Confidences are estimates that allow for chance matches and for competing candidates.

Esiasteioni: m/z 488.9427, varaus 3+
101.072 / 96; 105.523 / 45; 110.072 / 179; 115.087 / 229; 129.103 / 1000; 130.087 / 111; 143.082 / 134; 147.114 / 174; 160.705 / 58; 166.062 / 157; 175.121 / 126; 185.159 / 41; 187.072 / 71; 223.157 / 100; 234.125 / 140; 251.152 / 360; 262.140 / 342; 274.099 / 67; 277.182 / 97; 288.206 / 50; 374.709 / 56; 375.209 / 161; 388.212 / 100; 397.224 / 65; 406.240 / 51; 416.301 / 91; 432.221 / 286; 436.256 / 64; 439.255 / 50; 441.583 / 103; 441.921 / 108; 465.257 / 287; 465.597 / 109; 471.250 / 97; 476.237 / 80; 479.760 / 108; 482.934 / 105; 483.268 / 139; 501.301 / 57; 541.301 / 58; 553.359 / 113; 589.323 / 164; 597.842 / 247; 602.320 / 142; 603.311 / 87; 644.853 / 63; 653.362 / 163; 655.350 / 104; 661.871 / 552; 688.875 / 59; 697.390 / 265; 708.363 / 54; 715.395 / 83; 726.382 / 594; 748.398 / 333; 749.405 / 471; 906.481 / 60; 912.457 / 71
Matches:
1. AAQIRDQEHKLR, 99%
Molecular formula: C61H105N23O19
Theoretical neutral mass: 1463.7957 Da
Mass error: +7.2 ppm
Intensity explained: 35%
Backbone bonds with an ion: 9 of 11
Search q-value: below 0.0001
Protein: ATP-dependent Clp protease ATP-binding subunit signature (DEACI_0692, A0A8S0VVS2)
Measured neutral mass: 1463.806 Da
Stretches of unproven order: R5-D6, Q7-E8
Annotated peaks:
y1 +R: 175.121
y2 +L: 288.206
y3 +K: 416.301
y4 +H: 553.359
y4^2: 277.182
y8^2: 541.301
y9^2 +I: 597.842
y10^2 +Q: 661.871
y10^3: 441.583
y11^2 +A: 697.390
b2 +AA: 143.082
b6: 655.350
b8 +QE: 912.457
y6-NH3^2: 397.224
y9-NH3^2: 589.323
y10-NH3^2: 653.362
y11-NH3^2: 688.875
a2: 115.087
precursor-H2O^3: 482.934
precursor-NH3^3: 483.268
immonium Q: 101.072
immonium H: 110.072
y10^3 M+1: 441.921

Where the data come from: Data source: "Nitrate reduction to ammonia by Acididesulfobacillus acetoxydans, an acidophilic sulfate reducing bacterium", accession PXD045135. The sample was sourced from Acididesulfobacillus acetoxydans. The protease used was trypsin. These are HCD spectra acquired on Orbitrap Exploris 480.